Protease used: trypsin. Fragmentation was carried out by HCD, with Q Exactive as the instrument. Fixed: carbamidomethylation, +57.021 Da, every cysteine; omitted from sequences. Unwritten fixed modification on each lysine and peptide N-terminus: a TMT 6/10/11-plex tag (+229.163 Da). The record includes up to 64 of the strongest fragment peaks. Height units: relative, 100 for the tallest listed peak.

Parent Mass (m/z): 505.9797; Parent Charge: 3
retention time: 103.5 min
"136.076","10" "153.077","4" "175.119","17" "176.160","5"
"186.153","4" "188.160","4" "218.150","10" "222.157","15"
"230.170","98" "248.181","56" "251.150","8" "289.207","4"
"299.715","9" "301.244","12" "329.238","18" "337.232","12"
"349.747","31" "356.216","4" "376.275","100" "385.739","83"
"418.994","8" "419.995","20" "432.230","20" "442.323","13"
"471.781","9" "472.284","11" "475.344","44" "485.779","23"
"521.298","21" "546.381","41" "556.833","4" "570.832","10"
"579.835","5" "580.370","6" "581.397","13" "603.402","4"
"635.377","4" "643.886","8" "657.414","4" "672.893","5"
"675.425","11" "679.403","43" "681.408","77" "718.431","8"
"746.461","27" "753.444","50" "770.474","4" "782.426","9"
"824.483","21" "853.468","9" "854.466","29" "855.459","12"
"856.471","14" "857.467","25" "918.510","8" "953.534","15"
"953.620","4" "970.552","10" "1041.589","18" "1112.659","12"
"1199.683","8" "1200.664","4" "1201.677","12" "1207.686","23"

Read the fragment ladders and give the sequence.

Precursor m/z 505.9797, charge 3+, neutral mass 1514.917 Da.

The y ladder begins at 19.018 (water plus a proton) and is read from the C-terminus:
y1 376.275: +357.257 = K(+229.16)
y2 475.344: +99.069 = V
y3 546.381: +71.037 = A
y4 675.425: +129.044 = E
y5 746.461: +71.036 = A
y7 918.510: +172.049 = a mass that would fit D + G
Remainder from the last y ion to MH+: 597.41 = an open gap

b series | from N-terminus | start H+ (1.007):
b1 329.238: +328.231 = V with the terminal +229.16
b2 442.323: +113.085 = L/I
b? 770.474: +328.151 = an open gap
b? 970.552: +200.078 = a mass that would fit A + E
b? 1041.589: +71.037 = A
Gap from the last b ion to MH+ - H2O: 456.32 = a mass that would fit K(+229.16) + V

Given the precursor mass, the b ion at 442.323 and the y ion at 918.510 break bonds that are 156.10 apart: R

These singly charged ions give only part of the sequence: VLR[172.049]AEAVK. I and L are not distinguished.

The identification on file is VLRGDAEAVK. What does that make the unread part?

172.049 Da is GD, whose residues add up to 172.048.
Calculated mass 1514.919 Da; observed 1514.917 Da.

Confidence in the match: secure, 99%
Fragment ions: 376.275 is y1, 475.344 is y2, 546.381 is y3, 675.425 is y4, 746.461 is y5, 918.510 is y7, 329.238 is b1, 442.323 is b2, 299.715 is b3++, 770.474 is b5, 385.739 is b5++, 970.552 is b7, 485.779 is b7++, 1041.589 is b8, 521.298 is b8++, 570.832 is b9++, 657.414 is y4-H2O, 581.397 is b3-NH3, 753.444 is b5-NH3, 824.483 is b6-NH3, 953.534 is b7-NH3, 301.244 is a1, 230.170 is cleaved tag